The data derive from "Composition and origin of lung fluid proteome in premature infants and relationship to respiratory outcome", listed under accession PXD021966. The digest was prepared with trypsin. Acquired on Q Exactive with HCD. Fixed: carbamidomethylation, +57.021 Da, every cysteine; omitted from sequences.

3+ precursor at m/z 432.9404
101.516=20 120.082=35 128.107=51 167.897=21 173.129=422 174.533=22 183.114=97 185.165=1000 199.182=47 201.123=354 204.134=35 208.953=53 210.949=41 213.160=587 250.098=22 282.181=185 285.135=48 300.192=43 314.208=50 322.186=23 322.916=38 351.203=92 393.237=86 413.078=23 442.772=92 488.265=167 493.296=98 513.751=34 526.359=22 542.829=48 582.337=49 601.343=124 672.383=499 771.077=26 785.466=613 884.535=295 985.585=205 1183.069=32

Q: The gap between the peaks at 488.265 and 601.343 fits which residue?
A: The interval measures 113.078 and matches leucine or isoleucine (L/I), residue mass 113.084.

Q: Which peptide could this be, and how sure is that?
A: VLVTVLAIHFGK
Assignment confidence: 0.99

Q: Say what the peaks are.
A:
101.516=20 [?] 120.082=35 [F immonium] 128.107=51 [?] 167.897=21 [?] 173.129=422 [internal VT-CO] 174.533=22 [?] 183.114=97 [internal VT-H2O] 185.165=1000 [a2+] 199.182=47 [?] 201.123=354 [internal VT] 204.134=35 [y2+] 208.953=53 [?] 210.949=41 [?] 213.160=587 [b2+] 250.098=22 [?] 282.181=185 [internal VTV-H2O] 285.135=48 [internal HF] 300.192=43 [internal VTV] 314.208=50 [internal LVT] 322.186=23 [internal AIH] 322.916=38 [?] 351.203=92 [y3+] 393.237=86 [y7++] 413.078=23 [?] 442.772=92 [y8++] 488.265=167 [y4+] 493.296=98 [y9++] 513.751=34 [?] 526.359=22 [?] 542.829=48 [y10++] 582.337=49 [?] 601.343=124 [y5+] 672.383=499 [y6+] 771.077=26 [?] 785.466=613 [y7+] 884.535=295 [y8+] 985.585=205 [y9+] 1183.069=32 [?]

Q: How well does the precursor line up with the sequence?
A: A theoretical m/z of 432.9395 puts the error at +2.2 ppm.

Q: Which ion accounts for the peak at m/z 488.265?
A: m/z 488.265 is identified as y4+, representing the last 4 residues (HFGK), charge 1+.

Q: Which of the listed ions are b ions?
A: b2.